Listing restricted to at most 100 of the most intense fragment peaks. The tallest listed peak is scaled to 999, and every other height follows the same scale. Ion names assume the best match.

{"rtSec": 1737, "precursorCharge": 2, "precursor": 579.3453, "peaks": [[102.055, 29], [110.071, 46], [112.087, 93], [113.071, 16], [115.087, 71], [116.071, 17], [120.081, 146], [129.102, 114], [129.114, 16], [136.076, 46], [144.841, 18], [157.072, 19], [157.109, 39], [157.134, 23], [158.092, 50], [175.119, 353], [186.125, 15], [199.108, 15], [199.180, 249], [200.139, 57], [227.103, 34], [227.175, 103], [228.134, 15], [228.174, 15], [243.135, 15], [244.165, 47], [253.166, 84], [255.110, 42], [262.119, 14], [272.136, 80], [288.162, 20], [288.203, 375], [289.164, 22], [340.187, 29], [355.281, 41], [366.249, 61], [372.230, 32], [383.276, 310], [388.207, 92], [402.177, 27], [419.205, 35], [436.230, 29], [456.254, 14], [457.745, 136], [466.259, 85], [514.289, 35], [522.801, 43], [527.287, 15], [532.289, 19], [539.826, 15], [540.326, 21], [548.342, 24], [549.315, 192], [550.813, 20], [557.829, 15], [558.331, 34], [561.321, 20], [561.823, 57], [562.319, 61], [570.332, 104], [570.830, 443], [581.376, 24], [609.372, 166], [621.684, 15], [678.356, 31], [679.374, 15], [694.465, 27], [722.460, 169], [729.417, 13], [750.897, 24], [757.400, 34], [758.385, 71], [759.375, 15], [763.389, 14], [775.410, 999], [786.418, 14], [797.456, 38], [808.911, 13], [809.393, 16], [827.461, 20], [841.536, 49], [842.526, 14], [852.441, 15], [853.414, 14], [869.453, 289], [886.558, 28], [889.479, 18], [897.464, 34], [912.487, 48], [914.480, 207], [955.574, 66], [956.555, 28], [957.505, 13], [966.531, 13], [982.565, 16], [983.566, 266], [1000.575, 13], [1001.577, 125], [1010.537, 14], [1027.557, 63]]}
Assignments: 175.119 is y(1) | 289.164 is y(2) | 436.230 is y(3) | 549.315 is y(4) | 678.356 is y(5) | 775.410 is y(6) | 388.207 is y(6)^2+ | 466.259 is y(7)^2+ | 522.801 is y(8)^2+ | 227.175 is b(2) | 383.276 is b(3) | 609.372 is b(5) | 722.460 is b(6) | 983.566 is b(8) | 157.109 is y(1)-H2O | 158.092 is y(1)-NH3 | 272.136 is y(2)-NH3 | 419.205 is y(3)-NH3 | 532.289 is y(4)-NH3 | 757.400 is y(6)-H2O | 758.385 is y(6)-NH3 | 914.480 is y(7)-NH3 | 457.745 is y(7)-NH3^2+ | 514.289 is y(8)-NH3^2+ | 366.249 is b(3)-NH3 | 199.180 is a(2) | 355.281 is a(3) | 581.376 is a(5) | 694.465 is a(6) | 955.574 is a(8) | 570.332 is precursor-H2O^2+ | 570.830 is precursor-NH3^2+ | 199.108 is internal-PE-CO | 227.103 is internal-PE | 243.135 is internal-EL | 262.119 is internal-FN | 340.187 is internal-PEL | 102.055 is imm E | 112.087 is imm R-NH3 | 120.081 is imm F | 129.114 is imm R
Peptide candidates:
  LLRPELFNR | 0.99
Theoretical neutral mass: 1156.6717 Da
Intensity explained: 68%
Bonds covered: 8 of 8
Source protein: Phosphoglucomutase/phosphomannomutase alpha/beta/alpha domain I (Amuc_0155, B2ULV5)
Position in protein: 266-274
Protein's organism: Akkermansia muciniphila
Precursor neutral mass: 1156.676 Da

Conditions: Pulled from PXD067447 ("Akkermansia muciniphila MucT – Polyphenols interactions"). organism=Akkermansia muciniphila ATCC BAA-835. Sample conditions: strain: MucT (ATCC BAA-835); material: cells; medium: basal medium; treatment: vehicle control; time: 21 h. Peptides were generated by digestion with trypsin. Spectra were recorded on Orbitrap Exploris 480 using HCD fragmentation.